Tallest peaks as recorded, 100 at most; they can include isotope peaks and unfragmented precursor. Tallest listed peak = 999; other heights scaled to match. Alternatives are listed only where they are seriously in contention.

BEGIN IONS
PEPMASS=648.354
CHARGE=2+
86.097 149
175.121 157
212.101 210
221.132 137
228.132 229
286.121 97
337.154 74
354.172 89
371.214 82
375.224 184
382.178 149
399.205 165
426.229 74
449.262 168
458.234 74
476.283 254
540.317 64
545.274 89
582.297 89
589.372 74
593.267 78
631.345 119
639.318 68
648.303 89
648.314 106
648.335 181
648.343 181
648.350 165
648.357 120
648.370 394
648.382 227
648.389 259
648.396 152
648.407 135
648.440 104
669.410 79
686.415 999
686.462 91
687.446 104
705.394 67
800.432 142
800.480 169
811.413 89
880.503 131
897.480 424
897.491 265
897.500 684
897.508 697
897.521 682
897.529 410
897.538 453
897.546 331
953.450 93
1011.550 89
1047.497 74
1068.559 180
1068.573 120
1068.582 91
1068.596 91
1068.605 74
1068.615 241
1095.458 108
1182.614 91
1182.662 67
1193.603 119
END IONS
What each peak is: 175.121 = y1 +R | 476.283 = y4 +TTV | 589.372 = y5 +I | 686.415 = y6 +P | 897.521 = y8 +PN | 449.262 = y8^2+ | 1011.550 = y9 +N | 1068.582 = y10 +G | 1182.614 = y11 +N | 228.132 = b2 +IN | 399.205 = b4 +GN | 880.503 = y8-NH3 | 382.178 = b4-NH3 | 593.267 = b6-NH3 | 648.357 = parent^2+ | 86.097 = imm(L/I)
Shortlist:
* INGNPNPITTVR | secure
Modified residues: none; Molecular formula: C55H94N18O18; Explained intensity: 30%; Backbone bonds with an ion: 8 of 11; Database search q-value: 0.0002; Protein match: Matrix-remodeling-associated protein 5 (MXRA5, Q9NR99); Residues: 2442-2453; Organism: Homo sapiens; Observed mass: 1294.693 Da

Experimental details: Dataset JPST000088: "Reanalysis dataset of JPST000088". The sample material stems from Homo sapiens. Proteolysis: trypsin. The measurements were made on TripleTOF 5600.